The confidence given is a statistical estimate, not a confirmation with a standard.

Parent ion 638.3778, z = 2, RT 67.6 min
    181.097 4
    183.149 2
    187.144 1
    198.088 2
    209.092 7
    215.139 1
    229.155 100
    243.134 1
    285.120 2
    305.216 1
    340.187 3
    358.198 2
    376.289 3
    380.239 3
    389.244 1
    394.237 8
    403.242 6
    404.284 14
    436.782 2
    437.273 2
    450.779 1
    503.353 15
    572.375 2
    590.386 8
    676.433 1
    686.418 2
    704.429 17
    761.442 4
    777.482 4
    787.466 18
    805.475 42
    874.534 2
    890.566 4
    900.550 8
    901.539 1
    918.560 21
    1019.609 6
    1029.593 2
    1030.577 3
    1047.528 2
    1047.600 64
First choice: (tmtpro)-VVSNTIEPL
Chance of being right: 99%
Mods: a TMTpro tag on the N-terminus; Calculated mass: 1274.7407 Da; Intensity explained: 88%; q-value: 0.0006; Source protein: Microtubule-associated protein 1A (Map1a, Q9QYR6); Species: Mus musculus; Measured neutral mass: 1274.741 Da; Termini: one end was not made by the enzyme
Explained peaks:
* 187.144 = int(TI-CO)
* 215.139 = int(TI)
* 229.155 = y2
* 243.134 = int(IE)
* 305.216 = whole tag
* 340.187 = y3-H2O
* 358.198 = y3
* 376.289 = a1
* 404.284 = b1
* 503.353 = b2
* 572.375 = b3-H2O
* 590.386 = b3
* 676.433 = a4
* 686.418 = b4-H2O
* 704.429 = b4
* 777.482 = a5
* 787.466 = b5-H2O
* 805.475 = b5
* 890.566 = a6
* 900.550 = b6-H2O
* 901.539 = b6-NH3
* 918.560 = b6
* 1019.609 = a7
* 1029.593 = b7-H2O
* 1030.577 = b7-NH3
* 1047.600 = b7

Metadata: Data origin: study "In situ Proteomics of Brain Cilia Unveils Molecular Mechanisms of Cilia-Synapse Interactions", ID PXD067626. Sample origin: Mus musculus. Sample details: extract: streptavidin-enriched biotinylated proteins; fraction: fraction 4. The protease here was trypsin. Precursors were fragmented using HCD.